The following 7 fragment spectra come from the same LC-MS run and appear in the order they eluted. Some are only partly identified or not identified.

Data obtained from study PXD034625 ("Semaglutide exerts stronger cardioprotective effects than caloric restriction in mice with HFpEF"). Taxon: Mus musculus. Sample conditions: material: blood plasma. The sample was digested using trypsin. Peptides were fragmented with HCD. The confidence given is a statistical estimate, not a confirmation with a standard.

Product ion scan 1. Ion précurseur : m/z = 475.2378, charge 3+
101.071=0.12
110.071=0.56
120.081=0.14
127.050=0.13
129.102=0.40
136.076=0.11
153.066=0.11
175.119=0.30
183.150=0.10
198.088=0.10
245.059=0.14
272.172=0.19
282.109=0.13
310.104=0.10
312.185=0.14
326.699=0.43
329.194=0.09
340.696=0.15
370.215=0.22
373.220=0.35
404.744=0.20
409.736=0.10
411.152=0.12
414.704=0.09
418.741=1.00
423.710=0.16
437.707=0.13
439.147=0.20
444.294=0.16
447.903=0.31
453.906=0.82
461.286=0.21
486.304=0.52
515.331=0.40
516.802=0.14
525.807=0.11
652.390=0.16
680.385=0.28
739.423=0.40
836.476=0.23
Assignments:
ion	m/z
y1+	175.12
y2+	272.17
y3+	373.22
y4+	486.30
y5++	312.19
y6+	680.39
y6++	340.70
y7++	404.74
y8++	461.29
y9++	525.81
b2+	245.06
y9-H2O++	516.80
b3-CH4SO+	310.10
b4-CH4SO+	439.15
precursor-CH4SO+++	453.91
immonium H	110.07
Suggested sequence: N[-17.0265]M[+15.9949]EELKGHLTPR 0.75
Neutral mass: 1422.692 Da

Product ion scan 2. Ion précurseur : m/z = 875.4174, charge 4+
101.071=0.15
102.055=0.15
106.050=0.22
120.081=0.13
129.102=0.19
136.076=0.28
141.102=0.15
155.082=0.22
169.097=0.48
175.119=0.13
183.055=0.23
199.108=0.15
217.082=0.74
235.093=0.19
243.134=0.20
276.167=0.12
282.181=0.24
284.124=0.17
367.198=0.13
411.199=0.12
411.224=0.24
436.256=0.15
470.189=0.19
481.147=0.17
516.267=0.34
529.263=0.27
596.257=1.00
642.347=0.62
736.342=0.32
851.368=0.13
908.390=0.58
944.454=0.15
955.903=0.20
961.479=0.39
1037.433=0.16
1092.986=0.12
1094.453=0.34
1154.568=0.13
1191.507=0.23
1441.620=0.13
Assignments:
ion	m/z
y1+	175.12
y2+	276.17
y6+	736.34
y7+	851.37
y8+	908.39
y9+	1037.43
y10+	1094.45
y11+	1191.51
y11++	596.26
y20++	1092.99
b5+	529.26
b6+	642.35
b21++	1154.57
int. PG	155.08
int. PGE	284.12
int. PGQQ	411.20
immonium Q	101.07
immonium E	102.06
immonium Y	136.08
Suggested sequence: ADDKVLPGQQYVYVLHAN[-17.0265]EPSPGEGDSNC[+57.0215]VTR 0.30
Neutral mass: 3497.640 Da

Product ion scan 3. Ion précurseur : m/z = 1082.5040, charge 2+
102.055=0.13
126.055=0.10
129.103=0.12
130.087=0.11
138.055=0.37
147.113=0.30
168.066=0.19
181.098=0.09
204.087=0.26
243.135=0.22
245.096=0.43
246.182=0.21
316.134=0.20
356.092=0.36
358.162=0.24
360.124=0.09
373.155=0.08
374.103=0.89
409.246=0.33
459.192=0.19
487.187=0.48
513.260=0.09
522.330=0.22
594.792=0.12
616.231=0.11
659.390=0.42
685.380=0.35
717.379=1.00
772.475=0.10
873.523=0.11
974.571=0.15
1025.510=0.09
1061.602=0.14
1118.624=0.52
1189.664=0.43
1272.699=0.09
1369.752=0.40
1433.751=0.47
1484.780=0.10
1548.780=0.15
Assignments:
ion	m/z
y1+	147.11
y2+	246.18
y3+	409.25
y4+	522.33
y5+	659.39
y6+	772.48
y7+	873.52
y8+	974.57
y9+	1061.60
y10+	1118.62
y11+	1189.66
y13+	1433.75
y13++	717.38
y14+	1548.78
b3+	374.10
b4+	487.19
b5+	616.23
y1-H2O+	129.10
y1-NH3+	130.09
y12-CH4SO+	1272.70
y13-CH4SO+	1369.75
y13-CH4SO++	685.38
y14-CH4SO+	1484.78
b3-H2O+	356.09
a4+	459.19
int. EL	243.14
int. PM[+15.9949]	245.10
int. PM[+15.9949]A	316.13
int. LED	358.16
int. DPM[+15.9949]	360.12
int. PM[+15.9949]AG	373.16
immonium E	102.06
Suggested sequence: C[+39.9949]TELEDPM[+15.9949]AGSTTIHLYVK 0.60 / C[+39.9949]TELEDP[+15.9949]MAGSTTIHLYVK 0.10
These differ only in where the modification sits.
Neutral mass: 2162.993 Da

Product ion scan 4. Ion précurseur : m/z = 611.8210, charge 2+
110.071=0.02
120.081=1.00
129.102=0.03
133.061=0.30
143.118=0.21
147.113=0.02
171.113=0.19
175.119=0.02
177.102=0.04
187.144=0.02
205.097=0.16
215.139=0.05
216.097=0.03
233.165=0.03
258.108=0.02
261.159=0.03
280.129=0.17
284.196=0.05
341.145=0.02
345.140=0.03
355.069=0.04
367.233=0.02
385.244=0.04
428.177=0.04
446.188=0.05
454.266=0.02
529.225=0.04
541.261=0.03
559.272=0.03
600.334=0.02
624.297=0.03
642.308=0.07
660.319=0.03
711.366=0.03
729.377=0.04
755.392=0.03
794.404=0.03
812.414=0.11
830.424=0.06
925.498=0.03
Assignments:
ion	m/z
y2+	133.06
y3+	280.13
b2+	171.11
b3+	284.20
b4+	385.24
b6+	600.33
b7+	729.38
b8+	830.42
b4-H2O+	367.23
b5-H2O+	454.27
b7-H2O+	711.37
b8-H2O+	812.41
b9-H2O+	925.50
a2+	143.12
int. FG-CO	177.10
int. LT-CO	187.14
int. FG	205.10
int. LT	215.14
int. SQ	216.10
int. LF-CO	233.17
int. QE	258.11
int. LF	261.16
int. SQE	345.14
int. TSQE	446.19
immonium F	120.08
Suggested sequence: AVLTSQETLFGG 0.99
Formula: C54H87N13O19
Neutral mass: 1221.627 Da
Cleavage: one end was not made by the enzyme

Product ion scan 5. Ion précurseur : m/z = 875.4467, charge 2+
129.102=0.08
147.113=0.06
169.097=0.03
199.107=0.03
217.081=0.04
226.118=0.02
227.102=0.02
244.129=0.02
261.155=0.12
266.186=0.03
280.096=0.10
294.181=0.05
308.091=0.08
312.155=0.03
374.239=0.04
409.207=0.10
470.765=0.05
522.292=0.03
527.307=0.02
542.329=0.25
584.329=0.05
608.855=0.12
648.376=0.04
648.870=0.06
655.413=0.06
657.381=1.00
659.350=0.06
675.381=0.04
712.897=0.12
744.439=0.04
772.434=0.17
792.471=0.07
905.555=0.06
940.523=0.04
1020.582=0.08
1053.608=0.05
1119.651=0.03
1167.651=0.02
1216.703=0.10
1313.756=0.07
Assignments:
ion	m/z
y1+	147.11
y2+	261.16
y3+	374.24
y5+	542.33
y6+	655.41
y7+	792.47
y8+	905.56
y9+	1020.58
y10+	1119.65
y11+	1216.70
y11++	608.86
y12+	1313.76
y12++	657.38
b3+	308.09
y1-H2O+	129.10
y2-NH3+	244.13
y12-H2O++	648.38
y12-NH3++	648.87
y13-H2O++	712.90
a3+	280.10
int. PA	169.10
int. EP-CO	199.11
int. EP	227.10
int. PPV	294.18
int. PVD	312.16
int. PPVD	409.21
int. PPVDI	522.29
int. PPVDIH	659.35
int. PVDIHL	675.38
Suggested sequence: C[+47.9847]GVEPPVDIHLPALNK 0.85
Formula: C76H124N20O25S
Neutral mass: 1748.879 Da

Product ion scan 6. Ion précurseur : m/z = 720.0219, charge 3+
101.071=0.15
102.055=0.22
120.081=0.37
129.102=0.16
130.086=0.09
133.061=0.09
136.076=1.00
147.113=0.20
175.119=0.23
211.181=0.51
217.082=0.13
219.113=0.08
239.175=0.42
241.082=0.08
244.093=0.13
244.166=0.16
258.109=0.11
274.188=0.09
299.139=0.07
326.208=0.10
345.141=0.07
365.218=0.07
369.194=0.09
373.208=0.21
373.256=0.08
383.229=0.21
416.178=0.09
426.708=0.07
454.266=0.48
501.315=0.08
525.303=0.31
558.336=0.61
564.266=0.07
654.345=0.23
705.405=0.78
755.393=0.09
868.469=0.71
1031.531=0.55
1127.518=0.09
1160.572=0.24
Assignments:
ion	m/z
y1+	175.12
y2+	274.19
y3+	373.26
y4+	501.32
y5+	558.34
y6+	705.41
y7+	868.47
y8+	1031.53
y9+	1160.57
b2+	239.18
b3+	326.21
b4+	383.23
b5+	454.27
b6+	525.30
b7+	654.35
b8+	755.39
b11+	1127.52
b4-H2O+	365.22
a2+	211.18
int. TD	217.08
int. DQ	244.09
int. QE	258.11
int. TDQ	345.14
immonium Q	101.07
immonium E	102.06
immonium F	120.08
immonium Y	136.08
Suggested sequence: [+26.0157]-IVSGAAETDQEYYFGQVVR 0.90
Neutral mass: 2157.044 Da

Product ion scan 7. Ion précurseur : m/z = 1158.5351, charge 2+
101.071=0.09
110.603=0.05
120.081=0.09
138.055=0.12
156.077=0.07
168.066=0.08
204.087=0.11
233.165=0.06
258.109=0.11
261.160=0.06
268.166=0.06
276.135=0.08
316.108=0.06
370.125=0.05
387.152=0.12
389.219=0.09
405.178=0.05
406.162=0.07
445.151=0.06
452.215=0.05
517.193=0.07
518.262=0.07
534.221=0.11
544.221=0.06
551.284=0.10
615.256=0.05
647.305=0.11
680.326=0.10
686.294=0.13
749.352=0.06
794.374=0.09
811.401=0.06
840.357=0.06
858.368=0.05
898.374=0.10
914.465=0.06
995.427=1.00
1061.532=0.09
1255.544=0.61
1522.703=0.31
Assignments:
ion	m/z
y1+	156.08
y2+	316.11
y3+	445.15
y4+	544.22
y5+	615.26
y6+	686.29
y8+	898.37
y9+	995.43
y11+	1255.54
y14+	1522.70
b2+	261.16
b3+	389.22
b4+	518.26
b5+	647.31
b6+	794.37
b9+	1061.53
a2+	233.17
int. QE	258.11
int. PGI	268.17
int. FQ	276.14
int. QEE	387.15
int. FQE	405.18
int. EEF	406.16
int. PPDAA	452.22
int. FQEE	534.22
int. PPDAAV	551.28
immonium Q	101.07
immonium F	120.08
Suggested sequence: LFQEEFPGIPYPPDAAVEC[+57.0215]H 0.99
Formula: C107H150N24O32S
Neutral mass: 2315.056 Da
Cleavage: one end was not made by the enzyme